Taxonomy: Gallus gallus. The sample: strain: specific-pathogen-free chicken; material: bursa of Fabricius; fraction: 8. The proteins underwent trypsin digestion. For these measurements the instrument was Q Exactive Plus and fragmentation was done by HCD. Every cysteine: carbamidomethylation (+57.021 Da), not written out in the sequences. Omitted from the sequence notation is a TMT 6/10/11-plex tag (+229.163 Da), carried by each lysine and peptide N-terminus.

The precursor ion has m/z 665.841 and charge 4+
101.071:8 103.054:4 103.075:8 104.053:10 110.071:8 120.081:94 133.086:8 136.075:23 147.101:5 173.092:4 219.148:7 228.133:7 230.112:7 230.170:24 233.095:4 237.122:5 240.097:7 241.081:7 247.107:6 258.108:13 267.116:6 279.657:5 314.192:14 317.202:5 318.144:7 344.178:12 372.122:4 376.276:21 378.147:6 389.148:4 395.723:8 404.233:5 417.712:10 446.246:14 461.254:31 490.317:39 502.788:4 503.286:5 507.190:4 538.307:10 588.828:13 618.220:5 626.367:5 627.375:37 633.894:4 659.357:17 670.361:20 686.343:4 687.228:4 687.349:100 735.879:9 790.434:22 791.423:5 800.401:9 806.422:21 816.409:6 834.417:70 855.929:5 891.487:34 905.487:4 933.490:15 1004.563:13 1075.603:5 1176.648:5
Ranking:
1. SSGPEFVQEMYTAITYHNK (0.99)
Elemental formula: C114[13C]8H184N26[15N]2O36S | Monoisotopic mass: 2659.3358 Da | Cleavages seen: 17 of 18 | From protein: Dedicator of cytokinesis 8 (DOCK8, A0A8V0Y442) | Position in protein: 606-624 | Protein's organism: Gallus gallus | Order taken from the database: P4-E5
Matched peaks:
mz,ion
101.071,immonium Q
104.053,immonium M
110.071,immonium H
120.081,immonium F
136.075,immonium Y
173.092,internal TA
228.133,internal VQ
230.112,internal QE-CO
230.170,tag ion
240.097,internal QE-H2O
258.108,internal QE
314.192,y3 2+
317.202,b1
376.276,y1
389.148,internal QEM
395.723,y4 2+
404.233,b2
446.246,y5 2+
461.254,b3
490.317,y2
502.788,y6 2+
503.286,y6 2+ 13C
538.307,y7 2+
588.828,y8 2+
627.375,y3
659.357,a5
670.361,y9 2+
687.349,b5
735.879,y10 2+
790.434,y4
800.401,y11 2+
806.422,a6
816.409,b6-H2O
834.417,b6
891.487,y5
905.487,a7
933.490,b7
1004.563,y6
1075.603,y7
1176.648,y8